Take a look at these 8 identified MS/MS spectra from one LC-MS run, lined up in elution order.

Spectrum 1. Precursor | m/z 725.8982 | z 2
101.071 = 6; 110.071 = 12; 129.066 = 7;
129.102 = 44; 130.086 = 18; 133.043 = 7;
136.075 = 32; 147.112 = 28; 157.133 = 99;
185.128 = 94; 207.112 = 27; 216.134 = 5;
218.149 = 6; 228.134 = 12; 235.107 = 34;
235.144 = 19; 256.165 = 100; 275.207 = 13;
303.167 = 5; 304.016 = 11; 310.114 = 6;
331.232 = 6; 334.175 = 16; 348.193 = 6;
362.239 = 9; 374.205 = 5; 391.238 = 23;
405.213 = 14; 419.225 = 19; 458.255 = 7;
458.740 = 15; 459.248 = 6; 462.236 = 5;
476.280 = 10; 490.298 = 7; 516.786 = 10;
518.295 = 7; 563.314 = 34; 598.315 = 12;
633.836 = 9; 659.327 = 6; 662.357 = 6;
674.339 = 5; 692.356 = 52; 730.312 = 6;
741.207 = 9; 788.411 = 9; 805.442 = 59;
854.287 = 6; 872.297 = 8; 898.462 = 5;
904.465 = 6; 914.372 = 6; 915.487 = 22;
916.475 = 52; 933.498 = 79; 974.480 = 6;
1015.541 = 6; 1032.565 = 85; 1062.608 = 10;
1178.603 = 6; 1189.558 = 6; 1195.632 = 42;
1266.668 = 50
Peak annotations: 147.112 y1 +K | 275.207 y2 +K | 362.239 y3 +S | 476.280 y4 +N | 563.314 y5 +S | 692.356 y6 +E | 805.442 y7 +I | 933.498 y8 +Q | 1032.565 y9 +V | 516.786 y9^2 | 1195.632 y10 +Y | 598.315 y10^2 | 1266.668 y11 +A | 633.836 y11^2 | 185.128 b2 +AI | 256.165 b3 +A | 419.225 b4 +Y | 518.295 b5 +V | 129.102 y1-H2O | 130.086 y1-NH3 | 674.339 y6-H2O | 788.411 y7-NH3 | 915.487 y8-H2O | 916.475 y8-NH3 | 458.740 y8-NH3^2 | 1015.541 y9-NH3 | 1178.603 y10-NH3 | 157.133 a2 | 490.298 a5 | 207.112 internal-AY-CO | 216.134 internal-SK | 228.134 internal-VQ | 235.107 internal-AY | 334.175 internal-AYV | 348.193 internal-IAY | 462.236 internal-AYVQ | 101.071 immonium Q | 136.075 immonium Y
Likeliest peptide: AIAYVQIESNSKK, 99%
Calculated monoisotopic mass: 1449.7827 Da
Precursor error: -0.6 ppm
From protein: 2-isopropylmalate synthase (leuA, A0AAI8MPV0)
Taxon: Helicobacter cinaedi
Order not fixed by the main ion series: A1-I2

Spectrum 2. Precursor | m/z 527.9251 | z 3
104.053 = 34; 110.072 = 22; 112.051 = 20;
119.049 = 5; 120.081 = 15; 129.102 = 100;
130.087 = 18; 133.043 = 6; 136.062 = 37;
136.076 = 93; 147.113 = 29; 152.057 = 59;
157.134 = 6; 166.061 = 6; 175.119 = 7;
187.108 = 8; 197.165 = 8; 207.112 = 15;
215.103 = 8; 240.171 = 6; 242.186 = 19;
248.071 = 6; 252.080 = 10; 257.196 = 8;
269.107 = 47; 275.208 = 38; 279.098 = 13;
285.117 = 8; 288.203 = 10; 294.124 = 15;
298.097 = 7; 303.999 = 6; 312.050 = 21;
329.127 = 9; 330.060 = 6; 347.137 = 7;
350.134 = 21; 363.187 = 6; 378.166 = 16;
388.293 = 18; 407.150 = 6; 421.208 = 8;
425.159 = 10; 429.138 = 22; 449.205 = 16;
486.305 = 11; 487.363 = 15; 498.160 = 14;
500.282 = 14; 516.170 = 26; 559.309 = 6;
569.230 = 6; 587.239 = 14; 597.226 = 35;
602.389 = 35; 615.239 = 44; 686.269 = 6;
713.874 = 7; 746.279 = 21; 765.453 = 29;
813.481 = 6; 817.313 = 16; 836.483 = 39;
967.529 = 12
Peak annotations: 147.113 y1 +K | 275.208 y2 +K | 388.293 y3 +I | 487.363 y4 +V | 602.389 y5 +D | 765.453 y6 +Y | 836.483 y7 +A | 967.529 y8 +M | 269.107 b2 +MH | 429.138 b3 +C[+57.0215] | 516.170 b4 +S | 615.239 b5 +V | 746.279 b6 +M | 817.313 b7 +A | 129.102 y1-H2O | 130.087 y1-NH3 | 257.196 y2-H2O | 498.160 b4-H2O | 597.226 b5-H2O | 587.239 a5 | 187.108 internal-SV | 215.103 internal-DV | 242.186 internal-IK | 248.071 internal-C[+57.0215]S | 279.098 internal-YD | 298.097 internal-HC[+57.0215] | 329.127 internal-C[+57.0215]SV-H2O | 347.137 internal-C[+57.0215]SV | 350.134 internal-AYD | 378.166 internal-YDV | 449.205 internal-AYDV | 104.053 immonium M | 110.072 immonium H | 133.043 immonium C(cam) | 136.076 immonium Y
Likeliest peptide: MHC[+57.0215]SVMAYDVIKK, 99%
Calculated monoisotopic mass: 1580.7513 Da
Precursor error: +1.4 ppm
From protein: Nitrogen fixation protein NifU (HCBAA847_0472, A0AAI8MLA6)
Taxon: Helicobacter cinaedi
Order not fixed by the main ion series: M1-H2

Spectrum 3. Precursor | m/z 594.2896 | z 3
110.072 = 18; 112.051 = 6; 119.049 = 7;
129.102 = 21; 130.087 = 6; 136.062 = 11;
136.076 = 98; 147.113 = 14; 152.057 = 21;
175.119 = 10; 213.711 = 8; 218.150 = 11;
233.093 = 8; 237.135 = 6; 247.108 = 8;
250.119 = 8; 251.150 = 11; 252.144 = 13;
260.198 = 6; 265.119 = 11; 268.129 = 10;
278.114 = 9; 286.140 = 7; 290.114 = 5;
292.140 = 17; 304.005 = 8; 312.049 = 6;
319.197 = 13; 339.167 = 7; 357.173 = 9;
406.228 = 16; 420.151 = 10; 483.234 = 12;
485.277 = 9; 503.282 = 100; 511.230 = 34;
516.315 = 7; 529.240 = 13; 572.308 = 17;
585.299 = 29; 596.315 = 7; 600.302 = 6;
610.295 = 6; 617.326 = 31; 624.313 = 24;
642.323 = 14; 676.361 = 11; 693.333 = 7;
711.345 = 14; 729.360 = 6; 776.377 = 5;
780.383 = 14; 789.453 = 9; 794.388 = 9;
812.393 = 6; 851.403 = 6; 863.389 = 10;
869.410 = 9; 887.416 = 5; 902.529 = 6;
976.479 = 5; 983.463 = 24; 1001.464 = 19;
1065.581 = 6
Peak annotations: 147.113 y1 +K | 218.150 y2 +A | 319.197 y3 +T | 406.228 y4 +S | 503.282 y5 +P | 252.144 y5^2 | 617.326 y6 +N | 780.383 y7 +Y | 529.240 b4 | 265.119 b4^2 | 642.323 b5 +L | 729.360 b6 +S | 887.416 b8 +TG | 1001.464 b9 +N | 129.102 y1-H2O | 130.087 y1-NH3 | 485.277 y5-H2O | 600.302 y6-NH3 | 511.230 b4-H2O | 624.313 b5-H2O | 711.345 b6-H2O | 812.393 b7-H2O | 869.410 b8-H2O | 983.463 b9-H2O | 237.135 internal-VH | 250.119 internal-NY-CO | 251.150 internal-HL | 268.129 internal-PST-H2O | 278.114 internal-NY | 286.140 internal-PST | 357.173 internal-PSTA | 110.072 immonium H | 136.076 immonium Y
Likeliest peptide: EYVHLSTGNYNPSTAK, 99%
Calculated monoisotopic mass: 1779.8428 Da
Precursor error: +2.4 ppm
From protein: Polyphosphate kinase (ppk, A0AAI8MNP2)
Taxon: Helicobacter cinaedi
Order not fixed by the main ion series: E1-H4, T7-G8

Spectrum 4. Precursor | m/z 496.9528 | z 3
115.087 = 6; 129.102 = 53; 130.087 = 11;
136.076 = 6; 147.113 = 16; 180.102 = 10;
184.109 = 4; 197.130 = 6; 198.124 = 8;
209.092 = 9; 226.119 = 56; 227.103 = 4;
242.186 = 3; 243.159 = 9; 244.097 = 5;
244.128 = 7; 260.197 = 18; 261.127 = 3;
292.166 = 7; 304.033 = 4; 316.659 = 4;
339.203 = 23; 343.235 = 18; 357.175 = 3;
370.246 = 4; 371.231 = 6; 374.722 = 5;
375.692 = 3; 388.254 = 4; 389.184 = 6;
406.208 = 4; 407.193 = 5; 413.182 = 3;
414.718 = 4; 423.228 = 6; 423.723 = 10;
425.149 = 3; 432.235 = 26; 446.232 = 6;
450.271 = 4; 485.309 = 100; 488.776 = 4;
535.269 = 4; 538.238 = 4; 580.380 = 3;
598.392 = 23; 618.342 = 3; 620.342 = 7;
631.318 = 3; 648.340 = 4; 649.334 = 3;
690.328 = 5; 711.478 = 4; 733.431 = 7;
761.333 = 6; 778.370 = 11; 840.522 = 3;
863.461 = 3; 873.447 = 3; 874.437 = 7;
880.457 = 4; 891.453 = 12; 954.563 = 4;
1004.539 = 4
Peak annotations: 147.113 y1 +K | 260.197 y2 +L | 388.254 y3 +Q | 485.309 y4 +P | 243.159 y4^2 | 598.392 y5 +I | 711.478 y6 +I | 840.522 y7 +E | 954.563 y8 +N | 244.128 b2 +DK | 407.193 b3 +Y | 649.334 b5 +KN | 778.370 b6 +E | 891.453 b7 +I | 446.232 b7^2 | 1004.539 b8 +I | 129.102 y1-H2O | 130.087 y1-NH3 | 242.186 y2-H2O | 370.246 y3-H2O | 371.231 y3-NH3 | 226.119 b2-H2O | 227.103 b2-NH3 | 389.184 b3-H2O | 631.318 b5-H2O | 316.659 b5-NH3^2 | 873.447 b7-H2O | 874.437 b7-NH3 | 863.461 a7 | 292.166 internal-KY | 339.203 internal-IPQ | 357.175 internal-NEI | 406.208 internal-YKN | 136.076 immonium Y
Likeliest peptide: DKYKNEIIPQLK, 99%
Calculated monoisotopic mass: 1487.8348 Da
Precursor error: +1.2 ppm
From protein: Large ribosomal subunit protein uL5 (rplE, A0AAI8QGK5)
Taxon: Helicobacter cinaedi
Order not fixed by the main ion series: D1-K2

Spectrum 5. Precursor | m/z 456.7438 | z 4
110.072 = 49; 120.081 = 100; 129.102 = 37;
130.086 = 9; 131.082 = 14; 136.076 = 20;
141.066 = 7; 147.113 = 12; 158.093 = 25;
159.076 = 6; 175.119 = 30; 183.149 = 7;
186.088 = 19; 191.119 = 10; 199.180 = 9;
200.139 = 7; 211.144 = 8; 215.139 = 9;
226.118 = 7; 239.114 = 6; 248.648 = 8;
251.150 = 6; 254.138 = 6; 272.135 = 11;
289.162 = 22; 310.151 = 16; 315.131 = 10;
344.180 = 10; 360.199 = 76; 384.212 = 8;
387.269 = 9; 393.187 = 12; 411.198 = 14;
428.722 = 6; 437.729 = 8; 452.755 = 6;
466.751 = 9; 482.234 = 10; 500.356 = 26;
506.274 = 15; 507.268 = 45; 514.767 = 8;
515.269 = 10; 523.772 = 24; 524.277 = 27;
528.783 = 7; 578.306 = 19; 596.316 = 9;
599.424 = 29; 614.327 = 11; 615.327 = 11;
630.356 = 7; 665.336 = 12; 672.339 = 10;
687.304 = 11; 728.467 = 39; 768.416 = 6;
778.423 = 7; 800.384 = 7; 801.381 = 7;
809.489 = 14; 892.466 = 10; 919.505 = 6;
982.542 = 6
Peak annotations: 175.119 y1 +R | 289.162 y2 +N | 360.199 y3 +A | 507.268 y4 +F | 254.138 y4^2 | 578.306 y5 +A | 665.336 y6 +S | 778.423 y7 +L | 892.466 y8 +N | 515.269 y9^2 +H | 310.151 b3 +TAH | 411.198 b4 +T | 466.751 b9^2 | 523.772 b10^2 +N | 158.093 y1-NH3 | 272.135 y2-NH3 | 437.729 y8-H2O^2 | 393.187 b4-H2O | 506.274 b5-H2O | 514.767 b10-H2O^2 | 131.082 internal-TG-CO | 141.066 internal-TG-H2O | 159.076 internal-TG | 186.088 internal-AN | 215.139 internal-TI | 239.114 internal-HT | 110.072 immonium H | 120.081 immonium F | 524.277 b10^2 13C
Likeliest peptide: TAHTILTGHNLSAFANR, 99%
Calculated monoisotopic mass: 1822.9438 Da
Precursor error: +1.2 ppm
Order not fixed by the main ion series: T1-H3, I5-G8

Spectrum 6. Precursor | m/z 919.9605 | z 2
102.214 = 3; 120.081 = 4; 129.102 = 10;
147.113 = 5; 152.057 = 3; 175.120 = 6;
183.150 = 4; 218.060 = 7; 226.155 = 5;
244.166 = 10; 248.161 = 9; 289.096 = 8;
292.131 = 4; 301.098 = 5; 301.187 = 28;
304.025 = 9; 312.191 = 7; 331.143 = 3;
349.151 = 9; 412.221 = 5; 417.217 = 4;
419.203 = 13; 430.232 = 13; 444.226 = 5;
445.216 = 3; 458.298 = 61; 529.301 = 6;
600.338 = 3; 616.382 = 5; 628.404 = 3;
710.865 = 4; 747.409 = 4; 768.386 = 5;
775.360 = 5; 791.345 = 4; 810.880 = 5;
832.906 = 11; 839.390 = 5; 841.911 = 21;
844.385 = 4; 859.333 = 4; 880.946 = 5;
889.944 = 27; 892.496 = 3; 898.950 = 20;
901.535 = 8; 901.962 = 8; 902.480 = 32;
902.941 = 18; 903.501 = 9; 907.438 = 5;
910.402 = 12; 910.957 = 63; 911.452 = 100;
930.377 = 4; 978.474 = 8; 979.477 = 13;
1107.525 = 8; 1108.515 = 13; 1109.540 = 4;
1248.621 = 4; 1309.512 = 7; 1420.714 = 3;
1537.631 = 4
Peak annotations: 175.120 y1 +R | 616.382 y5 | 892.496 y7 +FE | 1420.714 y11 | 710.865 y11^2 | 768.386 y12^2 +D | 419.203 b3 +FRD | 791.345 b6 +ENE | 832.906 b13^2 | 910.957 prec-H2O^2 | 911.452 prec-NH3^2 | 120.081 immonium F
Likeliest peptide: FRDENERFELLSQR, 90%
Calculated monoisotopic mass: 1837.9071 Da
Precursor error: -0.4 ppm
From protein: Type I restriction enzyme endonuclease subunit (hsdR, A0AAI8QI75)
Taxon: Helicobacter cinaedi
Order not fixed by the main ion series: F1-R2, E4-E6, F8-E9, L10-Q13

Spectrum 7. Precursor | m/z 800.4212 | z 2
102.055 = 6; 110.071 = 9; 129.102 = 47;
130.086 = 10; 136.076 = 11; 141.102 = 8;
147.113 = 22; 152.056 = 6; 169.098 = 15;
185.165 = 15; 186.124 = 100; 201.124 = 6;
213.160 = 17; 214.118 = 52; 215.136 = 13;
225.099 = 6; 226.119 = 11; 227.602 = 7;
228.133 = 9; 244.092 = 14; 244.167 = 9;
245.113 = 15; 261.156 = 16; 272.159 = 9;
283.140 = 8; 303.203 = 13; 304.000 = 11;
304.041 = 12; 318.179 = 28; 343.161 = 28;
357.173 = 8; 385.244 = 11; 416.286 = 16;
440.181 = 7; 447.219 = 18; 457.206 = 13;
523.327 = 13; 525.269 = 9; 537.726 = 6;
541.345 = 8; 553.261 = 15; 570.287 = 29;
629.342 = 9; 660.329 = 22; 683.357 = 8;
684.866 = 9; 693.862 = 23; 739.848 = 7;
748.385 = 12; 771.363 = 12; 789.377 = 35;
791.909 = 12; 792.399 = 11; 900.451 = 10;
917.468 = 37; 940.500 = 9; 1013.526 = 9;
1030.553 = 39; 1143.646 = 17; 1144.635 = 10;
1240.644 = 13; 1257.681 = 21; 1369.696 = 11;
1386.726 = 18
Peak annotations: 147.113 y1 +K | 261.156 y2 +N | 318.179 y3 +G | 447.219 y4 +E | 660.329 y6 +NV | 789.377 y7 +E | 917.468 y8 +K | 1030.553 y9 +L | 1143.646 y10 +L | 1257.681 y11 +N | 629.342 y11^2 | 1386.726 y12 +E | 693.862 y12^2 | 214.118 b2 +NV | 343.161 b3 +E | 457.206 b4 +N | 570.287 b5 +L | 940.500 b8 +LKE | 129.102 y1-H2O | 130.086 y1-NH3 | 771.363 y7-H2O | 900.451 y8-NH3 | 1013.526 y9-NH3 | 1240.644 y11-NH3 | 1369.696 y12-NH3 | 684.866 y12-H2O^2 | 440.181 b4-NH3 | 553.261 b5-NH3 | 186.124 a2 | 791.909 prec-NH3^2 | 228.133 internal-NL | 244.092 internal-EN | 102.055 immonium E
Likeliest peptide: NVENLLKENVEGNK, 99%
Calculated monoisotopic mass: 1598.8264 Da
Precursor error: +0.9 ppm
From protein: MotA/TolQ/ExbB proton channel domain-containing protein (HCBAA847_1200, A0AAI8MNA7)
Taxon: Helicobacter cinaedi
Order not fixed by the main ion series: N1-V2, N9-V10

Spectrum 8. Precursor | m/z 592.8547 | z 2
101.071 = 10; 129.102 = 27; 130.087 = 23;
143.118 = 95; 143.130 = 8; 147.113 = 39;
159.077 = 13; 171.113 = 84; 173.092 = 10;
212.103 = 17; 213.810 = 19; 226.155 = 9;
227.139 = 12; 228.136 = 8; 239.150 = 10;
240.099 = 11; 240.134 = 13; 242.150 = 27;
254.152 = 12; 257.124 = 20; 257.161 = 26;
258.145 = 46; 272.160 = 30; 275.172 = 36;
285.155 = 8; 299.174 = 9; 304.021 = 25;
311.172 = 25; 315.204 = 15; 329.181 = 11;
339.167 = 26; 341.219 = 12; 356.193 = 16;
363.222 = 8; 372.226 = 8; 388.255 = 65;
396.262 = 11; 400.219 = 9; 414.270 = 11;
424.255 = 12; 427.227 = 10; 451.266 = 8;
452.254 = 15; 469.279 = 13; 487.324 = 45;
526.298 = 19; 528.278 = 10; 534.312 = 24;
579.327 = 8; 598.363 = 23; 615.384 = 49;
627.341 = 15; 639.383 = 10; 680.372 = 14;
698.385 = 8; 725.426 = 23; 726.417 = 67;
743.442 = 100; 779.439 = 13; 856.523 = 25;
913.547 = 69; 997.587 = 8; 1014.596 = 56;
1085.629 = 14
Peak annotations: 147.113 y1 +K | 275.172 y2 +Q | 388.255 y3 +L | 487.324 y4 +V | 615.384 y5 +Q | 743.442 y6 +Q | 372.226 y6^2 | 856.523 y7 +I | 913.547 y8 +G | 1014.596 y9 +T | 1085.629 y10 +A | 171.113 b2 +VA | 272.160 b3 +T | 329.181 b4 +G | 698.385 b7 +IQQ | 129.102 y1-H2O | 130.087 y1-NH3 | 257.161 y2-H2O | 258.145 y2-NH3 | 726.417 y6-NH3 | 534.312 y10-H2O^2 | 254.152 b3-H2O | 311.172 b4-H2O | 424.255 b5-H2O | 680.372 b7-H2O | 779.439 b8-H2O | 143.118 a2 | 159.077 internal-TG | 173.092 internal-AT | 228.136 internal-QV | 242.150 internal-IQ | 257.124 internal-QQ | 299.174 internal-GIQ | 341.219 internal-QVL | 356.193 internal-QQV | 400.219 internal-TGIQ | 427.227 internal-GIQQ | 469.279 internal-IQQV | 101.071 immonium Q
Likeliest peptide: VATGIQQVLQK, 99%
Calculated monoisotopic mass: 1183.6925 Da
Precursor error: +2.0 ppm
From protein: ATP synthase subunit beta (atpD, A0AAI8QH18)
Taxon: Helicobacter cinaedi
Order not fixed by the main ion series: none

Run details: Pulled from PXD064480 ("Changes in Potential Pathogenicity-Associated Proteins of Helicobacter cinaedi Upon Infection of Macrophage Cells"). Sample from Helicobacter cinaedi CCUG 18818 = ATCC BAA-847. Sample conditions: strain: ATCC BAA-847. The protease used was trypsin. Instrument used: Q Exactive HF.